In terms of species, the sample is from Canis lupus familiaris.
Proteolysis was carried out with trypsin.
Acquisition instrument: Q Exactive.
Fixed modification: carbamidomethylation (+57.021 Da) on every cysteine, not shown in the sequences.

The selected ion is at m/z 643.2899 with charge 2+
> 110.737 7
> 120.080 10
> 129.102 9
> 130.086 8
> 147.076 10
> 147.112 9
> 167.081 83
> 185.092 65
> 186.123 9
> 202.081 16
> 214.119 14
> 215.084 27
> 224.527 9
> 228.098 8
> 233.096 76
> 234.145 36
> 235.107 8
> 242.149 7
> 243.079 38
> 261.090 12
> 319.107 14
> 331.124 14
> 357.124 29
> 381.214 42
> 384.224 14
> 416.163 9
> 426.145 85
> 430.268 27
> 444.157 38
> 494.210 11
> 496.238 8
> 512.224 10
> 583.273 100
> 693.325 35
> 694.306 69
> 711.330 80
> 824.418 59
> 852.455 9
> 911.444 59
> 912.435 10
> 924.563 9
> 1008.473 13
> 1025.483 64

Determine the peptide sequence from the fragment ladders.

The precursor, m/z 643.2899 with charge state 2+, has neutral mass 1284.565 Da.

y series, read from the C-terminus, starting from water plus a proton (19.018):
y1 147.112: +128.094 = K
y2 234.145: +87.033 = S
y3 381.214: +147.069 = F
y4 496.238: +115.024 = D
y5 583.273: +87.035 = S
y6 711.330: +128.057 = Q
y7 824.418: +113.088 = L/I
y8 911.444: +87.026 = S
y9 1025.483: +114.039 = N
Taking the last y ion from MH+ leaves 260.09 = a gap that fits E + M (order open)

Combined: <gap 260.09>NSLQSDFSK. These steps give only the mass of each gap. Each L may be isoleucine.

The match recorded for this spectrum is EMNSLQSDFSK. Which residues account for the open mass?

Gap 260.09 -> EM (260.083)
The peptide's calculated mass is 1284.566 Da.

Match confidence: 0.99
Labelled peaks: {"immonium F": 120.08, "y1-H2O+": 129.10, "y1-NH3+": 130.09, "y1+": 147.11, "int(NS)": 202.08, "a2+": 233.10, "y2+": 234.15, "int(FS)": 235.11, "int(LQ)": 242.15, "b2-H2O+": 243.08, "b2+": 261.09, "int(QSD)": 331.12, "b3-H2O+": 357.12, "y3+": 381.21, "b4-H2O+": 444.16, "y4+": 496.24, "y5+": 583.27, "y6-H2O+": 693.33, "y6-NH3+": 694.31, "y6+": 711.33, "y7+": 824.42, "y8+": 911.44, "y9-NH3+": 1008.47, "y9+": 1025.48}